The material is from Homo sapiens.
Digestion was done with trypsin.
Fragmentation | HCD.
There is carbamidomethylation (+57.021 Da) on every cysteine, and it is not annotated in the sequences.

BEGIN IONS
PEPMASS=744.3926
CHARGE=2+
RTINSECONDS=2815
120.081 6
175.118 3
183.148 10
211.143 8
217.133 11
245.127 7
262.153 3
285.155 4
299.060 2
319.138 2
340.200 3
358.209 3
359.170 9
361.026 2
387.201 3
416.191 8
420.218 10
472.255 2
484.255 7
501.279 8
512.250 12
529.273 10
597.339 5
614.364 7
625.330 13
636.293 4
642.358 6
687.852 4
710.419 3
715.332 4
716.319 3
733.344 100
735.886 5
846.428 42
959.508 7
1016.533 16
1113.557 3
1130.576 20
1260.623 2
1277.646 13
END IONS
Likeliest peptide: LPFNGIIPSESASR [0.99]
Formula: C66H106N18O21
Monoisotopic mass: 1486.7780 Da
Mass error: -4.9 ppm
Cleavages seen: 11 of 13
Taxon: Homo sapiens
Observed mass: 1486.771 Da
Order not fixed by the main ion series: S9-E10, S11-A12
Assigned peaks: Imm-F (120.081) | y1 (175.118) | a2 (183.148) | b2 (211.143) | int. PF-CO (217.133) | int. PF (245.127) | y2 (262.153) | int. NGI (285.155) | int. FNG (319.138) | b3-H2O (340.200) | b3 (358.209) | int. PFN (359.170) | int. PFNG (416.191) | y4 (420.218) | b4 (472.255) | a5 (501.279) | b5-NH3 (512.250) | b5 (529.273) | a6 (614.364) | b6-NH3 (625.330) | y6 (636.293) | b6 (642.358) | y13^2 (687.852) | y7-H2O (715.332) | y7-NH3 (716.319) | y7 (733.344) | precursor-NH3^2 (735.886) | y8 (846.428) | y9 (959.508) | y10 (1016.533) | y11-NH3 (1113.557) | y11 (1130.576) | y12-NH3 (1260.623) | y12 (1277.646)